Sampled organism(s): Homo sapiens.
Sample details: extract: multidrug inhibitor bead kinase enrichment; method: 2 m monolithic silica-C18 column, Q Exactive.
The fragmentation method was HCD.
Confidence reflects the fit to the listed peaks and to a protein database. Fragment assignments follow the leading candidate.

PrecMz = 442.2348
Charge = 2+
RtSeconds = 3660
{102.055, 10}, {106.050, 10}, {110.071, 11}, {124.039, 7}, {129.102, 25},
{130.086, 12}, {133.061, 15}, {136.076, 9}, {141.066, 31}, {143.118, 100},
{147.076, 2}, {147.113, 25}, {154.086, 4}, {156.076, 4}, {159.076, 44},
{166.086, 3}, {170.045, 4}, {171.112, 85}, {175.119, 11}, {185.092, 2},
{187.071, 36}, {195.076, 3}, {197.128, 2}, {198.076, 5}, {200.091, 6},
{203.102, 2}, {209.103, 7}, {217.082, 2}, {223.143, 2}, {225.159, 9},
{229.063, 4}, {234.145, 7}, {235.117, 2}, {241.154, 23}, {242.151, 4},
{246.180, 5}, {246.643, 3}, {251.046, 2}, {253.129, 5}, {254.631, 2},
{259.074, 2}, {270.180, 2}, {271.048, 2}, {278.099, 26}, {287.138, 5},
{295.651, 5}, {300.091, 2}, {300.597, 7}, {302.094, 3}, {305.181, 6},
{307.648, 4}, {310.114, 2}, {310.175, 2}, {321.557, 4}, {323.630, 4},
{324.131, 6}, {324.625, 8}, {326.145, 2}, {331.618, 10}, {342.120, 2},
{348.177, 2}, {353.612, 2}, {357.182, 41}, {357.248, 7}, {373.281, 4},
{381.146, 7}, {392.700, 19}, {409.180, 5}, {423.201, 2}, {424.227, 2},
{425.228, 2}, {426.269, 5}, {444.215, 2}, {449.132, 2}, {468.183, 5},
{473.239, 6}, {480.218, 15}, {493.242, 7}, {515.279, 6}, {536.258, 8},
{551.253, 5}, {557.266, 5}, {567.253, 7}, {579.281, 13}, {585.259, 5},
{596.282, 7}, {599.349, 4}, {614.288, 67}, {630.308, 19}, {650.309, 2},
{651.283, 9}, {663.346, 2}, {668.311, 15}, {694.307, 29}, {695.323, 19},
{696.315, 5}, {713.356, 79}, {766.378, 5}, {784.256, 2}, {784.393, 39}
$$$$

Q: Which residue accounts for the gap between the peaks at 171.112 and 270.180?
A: The difference is 99.068, which corresponds to valine (V), residue mass 99.068.

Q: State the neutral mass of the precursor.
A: 882.455 Da, obtained as 2 × (m/z − 1.00728).

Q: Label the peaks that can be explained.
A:
- 147.113: y1 +K
- 234.145: y2 +S
- 305.181: y3 +A
- 557.266: y5 +DH
- 614.288: y6 +G
- 307.648: y6^2
- 713.356: y7 +V
- 357.182: y7^2
- 784.393: y8 +A
- 392.700: y8^2
- 171.112: b2 +VA
- 270.180: b3 +V
- 129.102: y1-H2O
- 130.086: y1-NH3
- 424.227: y4-H2O
- 596.282: y6-H2O
- 348.177: y7-H2O^2
- 766.378: y8-H2O
- 143.118: a2
- 141.066: internal AS-H2O
- 159.076: internal AS
- 209.103: internal HA
- 310.114: internal GDH
- 324.131: internal DHA
- 409.180: internal VGDH
- 110.071: immonium H

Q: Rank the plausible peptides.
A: VAVGDHASK
Est. probability: 99%

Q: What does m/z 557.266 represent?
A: Ion y5 is the peak at m/z 557.266: the last 5 residues (DHASK), charge 1+.